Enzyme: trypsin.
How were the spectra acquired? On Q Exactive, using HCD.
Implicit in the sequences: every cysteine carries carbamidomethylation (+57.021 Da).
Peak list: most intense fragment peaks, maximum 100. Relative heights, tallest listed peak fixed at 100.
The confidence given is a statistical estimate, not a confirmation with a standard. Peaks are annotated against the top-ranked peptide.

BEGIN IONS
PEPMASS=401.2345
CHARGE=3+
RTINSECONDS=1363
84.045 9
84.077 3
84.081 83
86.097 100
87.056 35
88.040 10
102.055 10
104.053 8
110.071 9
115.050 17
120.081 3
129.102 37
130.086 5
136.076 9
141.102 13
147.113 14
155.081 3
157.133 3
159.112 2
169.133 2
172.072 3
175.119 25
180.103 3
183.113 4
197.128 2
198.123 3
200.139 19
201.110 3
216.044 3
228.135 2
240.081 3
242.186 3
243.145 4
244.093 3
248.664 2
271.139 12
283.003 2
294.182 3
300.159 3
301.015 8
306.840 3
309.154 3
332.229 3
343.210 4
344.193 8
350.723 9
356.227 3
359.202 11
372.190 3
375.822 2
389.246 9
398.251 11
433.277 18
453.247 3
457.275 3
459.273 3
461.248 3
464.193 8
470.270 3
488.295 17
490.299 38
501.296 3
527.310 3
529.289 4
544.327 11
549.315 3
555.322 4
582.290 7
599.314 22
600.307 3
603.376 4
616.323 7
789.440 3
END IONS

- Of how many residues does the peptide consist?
  Its length is 9 residues.

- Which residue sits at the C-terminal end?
  Residue: lysine (K).

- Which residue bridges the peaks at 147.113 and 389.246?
  The separation is 242.133, consistent with lysine (K) with a diglycine remnant of ubiquitin at residue mass 242.138.

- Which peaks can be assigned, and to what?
  147.113 = y1 +K | 389.246 = y2 +K(gg) | 490.299 = y3 +T | 603.376 = y4 +I | 544.327 = y8++ | 228.135 = b2 +NL | 356.227 = b3 +K | 470.270 = b4 +N | 599.314 = b5 +E | 300.159 = b5++ | 129.102 = y1-H2O | 130.086 = y1-NH3 | 453.247 = b4-NH3 | 582.290 = b5-NH3 | 87.056 = a1 | 200.139 = a2 | 457.275 = internal ITK(gg) | 84.045 = imm(E-H2O) | 84.081 = imm(K-NH3) | 86.097 = imm(L/I) | 102.055 = imm(E)

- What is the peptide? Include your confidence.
  - NLKNEITK(gg)K, probability 99%

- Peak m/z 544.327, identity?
  The signal at m/z 544.327 is annotated y8++: the last 8 residues (LKNEITKK), charge 2+.

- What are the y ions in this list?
  y1, y2, y3, y4 and y8.

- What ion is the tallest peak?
  The peak at m/z 86.097 is the ion imm(L/I), which here means the immonium ion of leucine or isoleucine.

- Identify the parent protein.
  Coatomer subunit alpha (Copa, Q8CIE6), residues 439 to 447.